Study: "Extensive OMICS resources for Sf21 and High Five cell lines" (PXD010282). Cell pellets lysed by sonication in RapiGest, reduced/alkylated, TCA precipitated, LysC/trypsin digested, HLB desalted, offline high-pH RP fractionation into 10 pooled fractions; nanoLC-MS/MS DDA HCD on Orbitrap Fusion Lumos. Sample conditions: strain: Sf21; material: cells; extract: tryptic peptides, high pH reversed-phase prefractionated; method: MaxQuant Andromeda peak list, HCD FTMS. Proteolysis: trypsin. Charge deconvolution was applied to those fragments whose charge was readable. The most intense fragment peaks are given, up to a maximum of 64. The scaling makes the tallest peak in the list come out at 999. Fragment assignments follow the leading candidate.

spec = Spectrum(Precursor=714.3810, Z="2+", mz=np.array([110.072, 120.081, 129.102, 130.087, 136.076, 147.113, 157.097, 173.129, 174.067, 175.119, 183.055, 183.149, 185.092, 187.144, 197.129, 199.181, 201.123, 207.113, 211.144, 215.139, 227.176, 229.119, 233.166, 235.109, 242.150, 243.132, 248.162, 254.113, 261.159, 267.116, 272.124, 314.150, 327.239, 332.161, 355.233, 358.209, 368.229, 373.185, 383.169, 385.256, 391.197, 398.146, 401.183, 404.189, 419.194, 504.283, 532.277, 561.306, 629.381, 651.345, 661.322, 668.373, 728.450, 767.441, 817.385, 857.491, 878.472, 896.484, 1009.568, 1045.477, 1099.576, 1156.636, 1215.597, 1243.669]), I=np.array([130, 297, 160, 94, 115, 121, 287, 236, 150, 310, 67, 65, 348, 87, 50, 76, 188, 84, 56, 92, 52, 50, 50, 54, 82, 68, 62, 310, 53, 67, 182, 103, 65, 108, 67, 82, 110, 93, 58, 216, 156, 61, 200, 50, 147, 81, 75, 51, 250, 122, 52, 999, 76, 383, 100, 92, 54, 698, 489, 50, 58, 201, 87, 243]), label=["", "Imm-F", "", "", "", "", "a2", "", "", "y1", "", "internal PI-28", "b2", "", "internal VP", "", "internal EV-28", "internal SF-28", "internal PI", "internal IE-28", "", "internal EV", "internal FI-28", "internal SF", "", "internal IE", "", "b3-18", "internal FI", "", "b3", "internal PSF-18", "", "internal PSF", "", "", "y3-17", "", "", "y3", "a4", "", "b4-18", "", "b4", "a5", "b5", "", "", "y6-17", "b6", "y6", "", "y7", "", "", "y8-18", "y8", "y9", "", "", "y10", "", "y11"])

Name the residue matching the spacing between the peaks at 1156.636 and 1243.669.
The distance between the peaks is 87.033, which fits the residue mass of serine (S), 87.032.

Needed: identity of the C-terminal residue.
That is arginine (R).

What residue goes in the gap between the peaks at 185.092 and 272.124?
Between the peaks lies a gap of 87.032, matching serine (S), for which the residue mass is 87.032.

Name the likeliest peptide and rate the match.
SPSFIEVPGEPIR
ID confidence: near certain

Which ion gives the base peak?
The ion observed at m/z 668.373 is y6. It represents the last 6 residues (PGEPIR), charge 1+.

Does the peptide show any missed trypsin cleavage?
Zero missed sites.